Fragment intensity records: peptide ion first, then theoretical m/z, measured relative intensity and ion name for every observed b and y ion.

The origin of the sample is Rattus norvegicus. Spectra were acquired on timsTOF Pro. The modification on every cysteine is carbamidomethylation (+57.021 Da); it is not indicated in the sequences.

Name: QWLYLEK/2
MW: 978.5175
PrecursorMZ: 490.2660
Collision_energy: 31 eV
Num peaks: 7
276.1554 820 y(2)
389.2395 526 y(3)
552.3028 263 y(4)
665.3868 999 y(5)
704.3766 579 b(5)
833.4192 95 b(6)
851.4662 579 y(6)

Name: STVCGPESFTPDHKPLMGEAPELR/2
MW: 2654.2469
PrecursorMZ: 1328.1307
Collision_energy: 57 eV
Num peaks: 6
288.2030 999 y(2)
585.3355 571 y(5)
714.3781 919 y(6)
1066.4509 745 b(10)
1278.5306 587 b(12)
1543.6846 745 b(14)

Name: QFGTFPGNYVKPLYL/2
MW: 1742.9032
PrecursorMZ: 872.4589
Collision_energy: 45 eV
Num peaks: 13
276.1343 295 b(2)
333.1557 749 b(3)
408.2493 136 y(3)
434.2034 749 b(4)
505.3021 601 y(4)
581.2719 534 b(5)
633.3970 772 y(5)
678.3246 647 b(6)
849.3890 999 b(8)
895.5287 477 y(7)
1009.5717 715 y(8)
1163.6459 102 y(10)
1310.7144 352 y(11)

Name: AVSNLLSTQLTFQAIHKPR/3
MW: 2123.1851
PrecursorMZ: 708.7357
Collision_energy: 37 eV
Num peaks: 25
272.1717 647 y(2)
372.1878 364 b(4)
400.2667 314 y(3)
485.2718 389 b(5)
498.7905 512 y(8)++
537.3256 586 y(4)
549.3143 518 y(9)++
598.3559 382 b(6)
605.8564 389 y(10)++
650.4097 216 y(5)
669.8857 314 y(11)++
685.3879 462 b(7)
720.4095 530 y(12)++
721.4468 395 y(6)
763.9255 796 y(13)++
820.4676 999 y(14)++
849.5054 555 y(7)
877.0096 518 y(15)++
934.0311 426 y(16)++
977.5471 721 y(17)++
996.5738 321 y(8)
1097.6215 314 y(9)
1210.7054 228 y(10)
1338.7640 92 y(11)
1526.8438 364 y(13)

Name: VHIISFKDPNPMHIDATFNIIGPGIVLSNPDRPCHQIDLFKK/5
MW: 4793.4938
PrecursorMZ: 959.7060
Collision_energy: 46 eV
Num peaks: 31
350.2187 999 b(3)
463.3027 194 b(4)
519.2925 319 b(9)++
535.3602 269 y(4)
576.3140 431 b(10)++
690.3607 612 b(12)++
697.4032 312 b(6)
758.8901 475 b(13)++
763.4713 275 y(6)
825.4981 406 b(7)
827.4301 418 y(13)++
872.9456 237 b(15)++
884.4516 343 y(14)++
908.4642 400 b(16)++
927.9676 337 y(15)++
940.5251 237 b(8)
984.5096 837 y(16)++
1032.5222 356 b(18)++
1034.0438 281 y(17)++
1089.5437 350 b(19)++
1090.5858 337 y(18)++
1119.0966 319 y(19)++
1146.0857 387 b(20)++
1167.6230 381 y(20)++
1188.6194 393 y(9)
1196.1337 937 y(21)++
1202.6277 350 b(21)++
1231.1384 287 b(22)++
1252.6758 169 y(22)++
1308.1755 169 b(24)++
1364.7177 56 b(25)++

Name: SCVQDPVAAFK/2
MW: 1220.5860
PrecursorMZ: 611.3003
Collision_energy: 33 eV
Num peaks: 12
248.0699 438 b(2)
294.1812 485 y(2)
347.1384 349 b(3)
365.2183 340 y(3)
475.1970 77 b(4)
590.2239 196 b(5)
632.3766 361 y(6)
747.4036 238 y(7)
857.3822 306 b(8)
875.4622 999 y(8)
974.5306 272 y(9)
1134.5612 149 y(10)

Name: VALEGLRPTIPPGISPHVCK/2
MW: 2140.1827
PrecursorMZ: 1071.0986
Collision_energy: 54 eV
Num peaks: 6
406.2119 886 y(3)
640.3235 528 y(5)
727.3556 811 y(6)
739.4461 481 b(7)
1050.6306 386 b(10)
1091.5667 999 y(10)

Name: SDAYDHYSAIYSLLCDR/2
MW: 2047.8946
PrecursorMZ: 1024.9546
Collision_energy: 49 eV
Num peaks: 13
274.1034 792 b(3)
563.2606 919 y(4)
676.3447 815 y(5)
689.2526 482 b(6)
852.3159 873 b(7)
926.4400 999 y(7)
1010.3850 562 b(9)
1039.5240 850 y(8)
1110.5612 230 y(9)
1197.5933 700 y(10)
1286.5323 769 b(11)
1360.6566 643 y(11)
1497.7155 448 y(12)